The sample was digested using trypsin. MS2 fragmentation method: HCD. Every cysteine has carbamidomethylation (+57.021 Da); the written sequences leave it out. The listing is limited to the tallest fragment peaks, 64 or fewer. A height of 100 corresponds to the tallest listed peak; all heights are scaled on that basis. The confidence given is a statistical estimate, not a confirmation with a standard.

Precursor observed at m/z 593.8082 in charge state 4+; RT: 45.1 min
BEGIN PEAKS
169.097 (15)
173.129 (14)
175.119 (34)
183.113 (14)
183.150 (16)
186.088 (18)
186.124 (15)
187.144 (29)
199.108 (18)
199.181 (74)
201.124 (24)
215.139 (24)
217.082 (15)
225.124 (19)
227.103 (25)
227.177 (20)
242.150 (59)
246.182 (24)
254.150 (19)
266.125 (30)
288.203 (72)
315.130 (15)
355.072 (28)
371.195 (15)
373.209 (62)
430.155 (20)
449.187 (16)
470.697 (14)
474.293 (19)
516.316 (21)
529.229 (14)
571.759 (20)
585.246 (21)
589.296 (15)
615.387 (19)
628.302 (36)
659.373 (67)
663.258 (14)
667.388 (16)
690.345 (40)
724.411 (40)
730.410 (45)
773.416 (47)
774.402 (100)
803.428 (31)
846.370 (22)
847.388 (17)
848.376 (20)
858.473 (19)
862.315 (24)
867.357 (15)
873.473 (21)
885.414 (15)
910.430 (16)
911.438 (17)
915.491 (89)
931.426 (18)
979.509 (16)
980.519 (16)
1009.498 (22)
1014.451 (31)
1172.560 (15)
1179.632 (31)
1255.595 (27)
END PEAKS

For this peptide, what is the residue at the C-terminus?
K = lysine.

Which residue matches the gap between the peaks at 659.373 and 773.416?
A residue mass of 114.043, that of asparagine (N), matches the observed gap of 114.043.

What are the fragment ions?
173.129 [y3(2+)], 225.124 [b2-NH3], 242.150 [b2], 246.182 [y2], 315.130 [GQE internal], 371.195 [b3], 474.293 [y4], 628.302 [b11-H2O(2+)], 659.373 [y6], 773.416 [y7], 910.430 [b8], 911.438 [b8 13C], 1009.498 [b9], 1172.560 [b10], 1255.595 [b11-H2O]

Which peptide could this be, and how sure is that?
LQESEVHSVYTLNVNGQEVVK (confident, 99%)

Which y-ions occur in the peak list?
y2, y3, y4, y6 and y7.

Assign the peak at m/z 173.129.
m/z: 173.129 | Ion: y3(2+) | Description: the last 3 residues (VVK), charge 2+

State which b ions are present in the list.
b2, b3, b8, b9 and b10.